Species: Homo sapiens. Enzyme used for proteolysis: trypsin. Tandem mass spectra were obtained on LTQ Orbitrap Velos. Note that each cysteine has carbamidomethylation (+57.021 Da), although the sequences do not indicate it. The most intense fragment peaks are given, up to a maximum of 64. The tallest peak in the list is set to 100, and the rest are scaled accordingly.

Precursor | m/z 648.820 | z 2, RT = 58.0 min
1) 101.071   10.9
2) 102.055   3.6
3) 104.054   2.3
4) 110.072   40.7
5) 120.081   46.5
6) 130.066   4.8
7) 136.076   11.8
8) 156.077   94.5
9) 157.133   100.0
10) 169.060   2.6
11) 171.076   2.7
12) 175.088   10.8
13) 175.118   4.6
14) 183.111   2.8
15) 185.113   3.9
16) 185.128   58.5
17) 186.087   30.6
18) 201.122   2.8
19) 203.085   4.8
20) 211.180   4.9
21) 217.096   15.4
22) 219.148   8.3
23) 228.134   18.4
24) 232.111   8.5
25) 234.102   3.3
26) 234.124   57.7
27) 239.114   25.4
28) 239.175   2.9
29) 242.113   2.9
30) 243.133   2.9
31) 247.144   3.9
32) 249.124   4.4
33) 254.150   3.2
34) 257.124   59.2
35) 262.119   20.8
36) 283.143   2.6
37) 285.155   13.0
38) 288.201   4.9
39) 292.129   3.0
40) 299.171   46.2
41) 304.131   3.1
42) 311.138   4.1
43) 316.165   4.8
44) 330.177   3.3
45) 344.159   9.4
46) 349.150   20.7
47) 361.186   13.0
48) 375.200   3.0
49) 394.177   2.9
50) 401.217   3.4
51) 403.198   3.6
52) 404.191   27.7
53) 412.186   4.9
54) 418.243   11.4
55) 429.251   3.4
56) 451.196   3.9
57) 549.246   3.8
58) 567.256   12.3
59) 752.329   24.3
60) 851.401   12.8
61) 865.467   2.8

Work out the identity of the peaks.
157.133 -> a2, 156.077 -> y1, 257.124 -> y2, 185.128 -> b2, 234.124 -> internal-NF-CO, 120.081 -> imm F, 299.171 -> b3, 110.072 -> imm H, 186.087 -> internal-GQ, 404.191 -> y3, 239.114 -> y2-H2O, 752.329 -> y6, 262.119 -> internal-NF, 349.150 -> internal-GQY, 228.134 -> internal-LN, 285.155 -> internal-VGQ, 361.186 -> internal-NFV, 851.401 -> y7, 567.256 -> y4, 136.076 -> imm Y, 101.071 -> imm Q, 219.148 -> internal-FV-CO, 412.186 -> internal-YFT, 249.124 -> internal-FT, 311.138 -> internal-YF, 247.144 -> internal-FV, 549.246 -> y4-H2O, 292.129 -> internal-QY, 375.200 -> internal-LNF, 394.177 -> internal-YFT-H2O, 283.143 -> internal-YF-CO

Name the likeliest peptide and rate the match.
ALNFVGQYFTH
Confidence in the match: high, 99%